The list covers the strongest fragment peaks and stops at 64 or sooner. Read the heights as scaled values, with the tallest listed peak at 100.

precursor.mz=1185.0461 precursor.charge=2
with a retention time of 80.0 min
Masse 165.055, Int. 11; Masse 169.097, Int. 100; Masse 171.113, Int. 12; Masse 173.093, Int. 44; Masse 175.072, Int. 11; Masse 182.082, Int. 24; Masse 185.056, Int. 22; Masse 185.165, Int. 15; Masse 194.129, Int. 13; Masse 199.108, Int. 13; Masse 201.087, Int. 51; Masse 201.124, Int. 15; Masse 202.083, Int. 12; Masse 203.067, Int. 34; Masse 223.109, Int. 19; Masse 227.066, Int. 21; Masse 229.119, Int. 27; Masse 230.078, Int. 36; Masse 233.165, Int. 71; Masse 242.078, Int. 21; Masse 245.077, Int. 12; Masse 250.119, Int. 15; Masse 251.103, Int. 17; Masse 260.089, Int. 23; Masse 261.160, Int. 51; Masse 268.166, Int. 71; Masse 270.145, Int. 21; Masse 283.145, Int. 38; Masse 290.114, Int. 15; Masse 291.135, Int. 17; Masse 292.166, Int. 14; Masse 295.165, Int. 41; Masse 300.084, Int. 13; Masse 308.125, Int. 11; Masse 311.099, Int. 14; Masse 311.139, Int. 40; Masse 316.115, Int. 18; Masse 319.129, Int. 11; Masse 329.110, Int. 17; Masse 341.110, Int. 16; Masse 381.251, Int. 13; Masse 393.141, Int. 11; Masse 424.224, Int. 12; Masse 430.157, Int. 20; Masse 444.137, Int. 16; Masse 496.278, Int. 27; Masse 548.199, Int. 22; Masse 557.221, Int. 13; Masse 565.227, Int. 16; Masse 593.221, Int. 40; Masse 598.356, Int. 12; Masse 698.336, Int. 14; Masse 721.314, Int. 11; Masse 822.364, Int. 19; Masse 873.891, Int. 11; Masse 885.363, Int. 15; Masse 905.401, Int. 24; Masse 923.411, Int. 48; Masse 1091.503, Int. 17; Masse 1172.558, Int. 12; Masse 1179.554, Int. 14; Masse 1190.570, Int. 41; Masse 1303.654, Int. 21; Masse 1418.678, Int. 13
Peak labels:
268.166: int. PAV
201.087: b2
923.411: b8
173.093: a2
295.165: y2
1190.570: b11
593.221: b5
496.278: int. PAVLD
905.401: b8-H2O
182.082: y1
260.089: int. SDG
270.145: int. TPA
1303.654: b12
242.078: int. SDG-H2O
430.157: b4
822.364: b7
316.115: b3
1091.503: b10
565.227: a5
290.114: int. GSY-H2O
381.251: int. PAVL
1418.678: b13
1172.558: b11-H2O
424.224: y3-H2O
721.314: b6
873.891: b17-H2O²⁺
308.125: int. GSY
393.141: int. DNY
Best match: AEDNYKTTPAVLDSDGSYFLY (confidence 99%)
Modified residues: none | Formula: C107H153N23O38 | Theoretical neutral mass: 2368.0747 Da | Precursor mass error: +1.2 ppm | Matched intensity: 46% | Bond coverage: 13 of 20 | Neutral mass: 2368.078 Da | Peptide ends: one end was not made by the enzyme | Order taken from the database: A1-E2, P9-A10, S14-F19

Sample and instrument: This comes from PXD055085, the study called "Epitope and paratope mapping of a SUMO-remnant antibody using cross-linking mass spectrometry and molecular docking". The sample is from Oryctolagus sp. 'Rabbit_OD'. Proteolysis was carried out with trypsin. The method of fragmentation was HCD.